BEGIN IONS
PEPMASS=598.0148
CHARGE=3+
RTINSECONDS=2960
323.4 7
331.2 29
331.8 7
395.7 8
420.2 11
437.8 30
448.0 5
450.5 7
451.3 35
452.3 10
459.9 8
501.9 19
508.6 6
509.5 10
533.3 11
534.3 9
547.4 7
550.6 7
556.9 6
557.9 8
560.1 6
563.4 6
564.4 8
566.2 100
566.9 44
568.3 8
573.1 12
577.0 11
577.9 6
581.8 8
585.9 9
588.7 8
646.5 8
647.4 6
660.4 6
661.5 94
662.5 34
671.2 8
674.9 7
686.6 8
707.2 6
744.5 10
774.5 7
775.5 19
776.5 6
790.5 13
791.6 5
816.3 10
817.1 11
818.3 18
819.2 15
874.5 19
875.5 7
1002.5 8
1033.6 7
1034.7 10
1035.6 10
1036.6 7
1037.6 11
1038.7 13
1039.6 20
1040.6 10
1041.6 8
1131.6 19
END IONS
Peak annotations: y1 +K(tmtpro) 451.3, y2 +L 564.4, y3 +P 661.5, y4 +E 790.5, y5 2+ +Q 459.9, y6 2+ +V 509.5, b5 775.5, b6 +V 874.5, b6 2+ 437.8, b7 +Q 1002.5, b7 2+ 501.9, b8 +E 1131.6, b8 2+ 566.2, y1 isotope 452.3, y3 isotope 662.5, b5 isotope 776.5, y4 isotope 791.6, b6 isotope 875.5
Likeliest peptide: (tmtpro)-GQGPMVQEPLK(tmtpro) - firm
Elemental formula: C67[13C]14H136N16[15N]4O22S
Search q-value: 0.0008
Protein match: Microtubule-associated protein 6 (MAP6, Q96JE9)
Organism: Homo sapiens
Observed mass: 1791.023 Da

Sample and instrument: This sample is of Homo sapiens origin. Sample details: material: retina (macular punch inferior to fovea); mixed in multiplex: post-mortem interval 12 h and 18 h, 7 donors; fraction: high pH fraction 24% acetonitrile. Protein cleavage by trypsin. Instrument = Orbitrap Eclipse; fragmentation = CID. Fragment m/z values are accurate only to about 0.5.